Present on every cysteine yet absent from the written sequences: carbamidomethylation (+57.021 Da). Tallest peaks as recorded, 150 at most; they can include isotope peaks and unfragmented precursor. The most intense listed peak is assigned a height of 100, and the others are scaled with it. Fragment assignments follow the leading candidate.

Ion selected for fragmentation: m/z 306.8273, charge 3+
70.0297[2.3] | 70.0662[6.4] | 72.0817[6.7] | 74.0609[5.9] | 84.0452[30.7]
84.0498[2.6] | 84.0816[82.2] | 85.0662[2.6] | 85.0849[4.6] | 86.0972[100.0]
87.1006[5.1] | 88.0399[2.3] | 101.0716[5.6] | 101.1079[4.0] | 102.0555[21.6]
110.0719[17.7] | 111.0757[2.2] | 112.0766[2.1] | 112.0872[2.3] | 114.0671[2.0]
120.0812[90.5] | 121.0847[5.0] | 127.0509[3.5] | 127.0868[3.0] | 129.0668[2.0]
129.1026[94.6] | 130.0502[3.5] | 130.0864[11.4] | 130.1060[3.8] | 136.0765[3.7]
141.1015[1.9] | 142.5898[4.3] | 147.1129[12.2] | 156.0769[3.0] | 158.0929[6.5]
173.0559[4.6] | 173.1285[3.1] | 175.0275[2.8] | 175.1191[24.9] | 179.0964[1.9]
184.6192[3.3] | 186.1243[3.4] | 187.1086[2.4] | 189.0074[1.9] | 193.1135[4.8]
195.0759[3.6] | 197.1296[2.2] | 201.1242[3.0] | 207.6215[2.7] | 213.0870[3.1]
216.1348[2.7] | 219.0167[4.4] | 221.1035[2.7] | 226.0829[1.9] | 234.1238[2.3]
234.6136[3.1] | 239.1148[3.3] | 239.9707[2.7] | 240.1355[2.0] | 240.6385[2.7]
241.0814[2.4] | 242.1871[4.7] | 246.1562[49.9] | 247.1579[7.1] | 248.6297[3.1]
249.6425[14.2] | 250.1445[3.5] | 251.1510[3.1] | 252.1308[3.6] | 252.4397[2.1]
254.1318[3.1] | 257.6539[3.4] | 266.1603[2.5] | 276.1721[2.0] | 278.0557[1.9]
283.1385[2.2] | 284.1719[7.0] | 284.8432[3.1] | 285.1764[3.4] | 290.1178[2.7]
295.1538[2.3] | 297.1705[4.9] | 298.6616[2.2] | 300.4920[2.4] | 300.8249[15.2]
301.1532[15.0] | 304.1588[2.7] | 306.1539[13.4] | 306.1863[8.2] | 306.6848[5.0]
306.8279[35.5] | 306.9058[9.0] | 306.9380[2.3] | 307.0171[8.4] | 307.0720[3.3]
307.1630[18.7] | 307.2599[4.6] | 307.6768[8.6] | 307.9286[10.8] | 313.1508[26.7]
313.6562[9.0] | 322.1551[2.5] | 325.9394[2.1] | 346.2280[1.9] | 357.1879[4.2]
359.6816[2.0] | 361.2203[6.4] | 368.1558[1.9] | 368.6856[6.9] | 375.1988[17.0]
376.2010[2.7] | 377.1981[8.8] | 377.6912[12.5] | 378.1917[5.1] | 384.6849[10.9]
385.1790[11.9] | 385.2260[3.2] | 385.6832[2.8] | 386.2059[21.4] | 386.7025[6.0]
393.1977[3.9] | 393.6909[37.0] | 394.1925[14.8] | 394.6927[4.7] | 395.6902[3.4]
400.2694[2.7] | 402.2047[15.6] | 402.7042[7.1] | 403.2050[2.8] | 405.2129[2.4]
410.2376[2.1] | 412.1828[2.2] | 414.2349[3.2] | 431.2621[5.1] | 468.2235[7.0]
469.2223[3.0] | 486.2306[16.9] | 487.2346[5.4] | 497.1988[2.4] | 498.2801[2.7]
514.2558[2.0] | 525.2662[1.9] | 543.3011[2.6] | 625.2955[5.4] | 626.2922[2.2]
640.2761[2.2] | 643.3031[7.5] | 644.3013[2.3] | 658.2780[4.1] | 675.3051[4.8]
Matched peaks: [(147.1129, "y1 +K"), (74.0609, "y1 2+"), (284.1719, "y2 +H"), (142.5898, "y2 2+"), (385.2260, "y3 +T"), (193.1135, "y3 2+"), (514.2558, "y4 +E"), (643.3031, "y5 +E"), (322.1551, "y5 2+"), (386.2059, "y6 2+ +K"), (276.1721, "b2 +FK"), (405.2129, "b3 +E"), (129.1026, "y1-H2O"), (130.0864, "y1-NH3"), (266.1603, "y2-H2O"), (248.6297, "y4-H2O 2+"), (625.2955, "y5-H2O"), (313.1508, "y5-H2O 2+"), (377.1981, "y6-H2O 2+"), (377.6912, "y6-NH3 2+"), (300.8249, "precursor-H2O 3+"), (301.1532, "precursor-NH3 3+"), (306.8279, "precursor 3+"), (368.1558, "int(ETH)"), (497.1988, "int(EETH)"), (84.0452, "imm. E-H2O"), (84.0816, "imm. K-NH3"), (101.1079, "imm. K"), (102.0555, "imm. E"), (110.0719, "imm. H"), (120.0812, "imm. F"), (85.0849, "imm. K-NH3 iso1"), (111.0757, "imm. H iso1"), (121.0847, "imm. F iso1"), (130.1060, "y1-H2O iso1"), (378.1917, "y6-NH3 2+ iso1"), (644.3013, "y5 iso1")]
Match: FKEETHK
Confidence: 99%
Alternatives: none in contention
Elemental formula: C41H63N11O13
Theoretical neutral mass: 917.4607 Da
Mass error: -0.7 ppm
Explained intensity: 45%
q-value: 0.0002
Protein: LSM1-LSM7 complex subunit LSM1 (LSM1, P47017)
Species: Saccharomyces cerevisiae
Precursor neutral mass: 917.460 Da
Stretches of unproven order: none

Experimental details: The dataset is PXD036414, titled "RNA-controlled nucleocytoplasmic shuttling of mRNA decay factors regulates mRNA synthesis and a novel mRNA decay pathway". Sample species: Saccharomyces cerevisiae. Sample details: treatment: anti-FLAG pull-down (bait Xrn1-FLAG); extract: SDS-PAGE in-gel tryptic digest. Cleavage enzyme: trypsin. Data were collected with HCD fragmentation on Q Exactive.